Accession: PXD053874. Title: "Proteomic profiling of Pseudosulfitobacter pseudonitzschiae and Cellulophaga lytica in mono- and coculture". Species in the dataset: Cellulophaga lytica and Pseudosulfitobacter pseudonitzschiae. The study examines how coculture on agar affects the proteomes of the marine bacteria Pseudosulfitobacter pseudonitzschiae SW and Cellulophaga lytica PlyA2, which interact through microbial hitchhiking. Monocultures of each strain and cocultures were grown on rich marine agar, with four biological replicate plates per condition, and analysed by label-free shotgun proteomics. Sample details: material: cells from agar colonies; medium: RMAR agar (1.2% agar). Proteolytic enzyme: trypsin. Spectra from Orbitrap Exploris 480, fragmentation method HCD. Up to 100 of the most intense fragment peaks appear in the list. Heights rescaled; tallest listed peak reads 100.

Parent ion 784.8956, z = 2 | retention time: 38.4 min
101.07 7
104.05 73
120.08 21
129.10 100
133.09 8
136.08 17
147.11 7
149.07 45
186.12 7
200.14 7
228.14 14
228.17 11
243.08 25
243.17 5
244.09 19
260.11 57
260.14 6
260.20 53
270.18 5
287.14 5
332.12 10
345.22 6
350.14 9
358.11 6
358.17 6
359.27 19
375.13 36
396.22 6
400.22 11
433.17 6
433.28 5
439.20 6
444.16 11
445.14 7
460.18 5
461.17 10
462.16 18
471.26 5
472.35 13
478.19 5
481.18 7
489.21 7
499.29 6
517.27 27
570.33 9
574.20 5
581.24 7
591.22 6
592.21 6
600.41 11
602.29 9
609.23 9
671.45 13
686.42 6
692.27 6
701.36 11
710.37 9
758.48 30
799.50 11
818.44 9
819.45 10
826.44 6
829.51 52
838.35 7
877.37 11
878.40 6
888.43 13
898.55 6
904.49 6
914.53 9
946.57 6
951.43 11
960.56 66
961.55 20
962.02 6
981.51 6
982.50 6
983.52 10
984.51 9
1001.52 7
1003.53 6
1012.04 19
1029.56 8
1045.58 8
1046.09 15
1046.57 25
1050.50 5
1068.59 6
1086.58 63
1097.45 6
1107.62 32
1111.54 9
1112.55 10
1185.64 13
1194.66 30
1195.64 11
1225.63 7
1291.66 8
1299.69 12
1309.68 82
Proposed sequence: MQDSFMASAQIVKL (confidence 99%)
Molecular formula: C68H113N17O21S2
Precursor mass error: +1.8 ppm
Share of listed intensity explained: 52%
Bond coverage: 11 of 13
Precursor neutral mass: 1567.777 Da
Ion assignments:
101.07 immonium Q
104.05 immonium M
120.08 immonium F
228.17 int(VK)
243.08 b2-NH3
243.17 y2-NH3
244.09 int(QD)
260.11 b2
260.20 y2
287.14 int(SAQ)
332.12 int(DSF-H2O)
350.14 int(DSF)
358.11 b3-NH3
358.17 int(ASAQ)
359.27 y3
375.13 b3
400.22 int(SAQI)
444.16 b4-H2O
445.14 b4-NH3
462.16 b4
472.35 y4
478.19 int(QDSF)
481.18 int(DSFM)
581.24 a5
591.22 b5-H2O
592.21 b5-NH3
600.41 y5
609.23 b5
671.45 y6
710.37 y13-H2O^2+
758.48 y7
829.51 y8
960.56 y9
1107.62 y10
1194.66 y11
1291.66 y12-H2O
1309.68 y12